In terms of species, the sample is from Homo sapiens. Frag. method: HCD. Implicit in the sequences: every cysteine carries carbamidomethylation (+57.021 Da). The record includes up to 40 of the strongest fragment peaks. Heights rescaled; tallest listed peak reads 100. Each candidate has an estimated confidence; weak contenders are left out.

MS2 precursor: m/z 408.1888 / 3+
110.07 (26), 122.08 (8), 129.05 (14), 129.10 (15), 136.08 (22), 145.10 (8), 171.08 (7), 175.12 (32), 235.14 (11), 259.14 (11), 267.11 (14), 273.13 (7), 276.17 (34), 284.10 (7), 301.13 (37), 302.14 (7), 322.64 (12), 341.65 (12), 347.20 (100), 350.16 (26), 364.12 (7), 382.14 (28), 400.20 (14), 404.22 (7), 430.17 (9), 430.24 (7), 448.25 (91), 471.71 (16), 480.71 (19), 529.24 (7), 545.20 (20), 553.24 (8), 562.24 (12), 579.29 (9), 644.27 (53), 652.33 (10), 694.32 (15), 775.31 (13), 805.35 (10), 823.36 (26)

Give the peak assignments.
175.12 is y1 +R; 276.17 is y2 +T; 347.20 is y3 +A; 448.25 is y4 +T; 579.29 is y5 +M; 694.32 is y6 +D; 823.36 is y7 +E; 480.71 is y8++ +H; 562.24 is y9++ +Y; 400.20 is b3 +VYH; 529.24 is b4 +E; 644.27 is b5 +D; 322.64 is b5++; 775.31 is b6 +M; 259.14 is y2-NH3; 430.24 is y4-H2O; 805.35 is y7-H2O; 471.71 is y8-H2O++; 553.24 is y9-H2O++; 235.14 is a2; 267.11 is int(HE); 273.13 is int(YH-CO); 301.13 is int(YH); 364.12 is int(HED-H2O); 382.14 is int(HED); 430.17 is int(YHE); 545.20 is int(YHED); 110.07 is Imm-H; 136.08 is Imm-Y

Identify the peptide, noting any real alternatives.
VYHEDMTATR (high)